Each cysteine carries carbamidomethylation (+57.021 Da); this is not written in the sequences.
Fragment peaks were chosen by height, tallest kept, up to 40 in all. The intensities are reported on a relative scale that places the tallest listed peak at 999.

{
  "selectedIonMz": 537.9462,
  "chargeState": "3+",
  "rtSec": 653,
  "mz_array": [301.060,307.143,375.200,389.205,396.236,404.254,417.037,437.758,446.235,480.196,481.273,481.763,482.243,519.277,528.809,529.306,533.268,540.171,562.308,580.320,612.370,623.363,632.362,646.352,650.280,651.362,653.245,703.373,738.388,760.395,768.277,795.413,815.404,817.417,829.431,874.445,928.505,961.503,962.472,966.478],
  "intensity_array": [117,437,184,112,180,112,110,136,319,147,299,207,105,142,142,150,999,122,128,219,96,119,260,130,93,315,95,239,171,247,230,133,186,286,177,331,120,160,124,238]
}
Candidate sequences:
- ARPAPSASGGGGLSAAER [very high]
Mods: none; Precursor error: +2.7 ppm; Organism: Myxococcus xanthus; Stretches of unproven order: A1-A4, P5-S6, A16-R18
What each peak is:
533.268: y5
874.445: y10
446.235: y4
651.362: b7
817.417: y9
760.395: y8
703.373: y7
966.478: b12
580.320: b6
375.200: y3
396.236: b4
738.388: b8
795.413: b9
646.352: y6
562.308: b6-H2O
623.363: a7
389.205: b9-H2O++
Likely interfering peptide: LSNKIDSAVK, 2+, precursor 537.81. Ions: y4 404.254, y5 519.277, y6 632.362, b9 928.505

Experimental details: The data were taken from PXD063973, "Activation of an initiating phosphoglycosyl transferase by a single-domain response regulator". The sample material stems from Myxococcus xanthus DK 1622. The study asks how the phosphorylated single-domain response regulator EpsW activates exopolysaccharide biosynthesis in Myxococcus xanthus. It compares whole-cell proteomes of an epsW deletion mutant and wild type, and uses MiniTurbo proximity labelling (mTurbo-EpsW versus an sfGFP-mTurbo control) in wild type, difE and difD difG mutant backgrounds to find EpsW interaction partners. Conditions of this sample: strain: DK1622 background; material: cells. The proteins underwent trypsin digestion. MS instrument: Orbitrap Exploris 480 | fragmentation: HCD.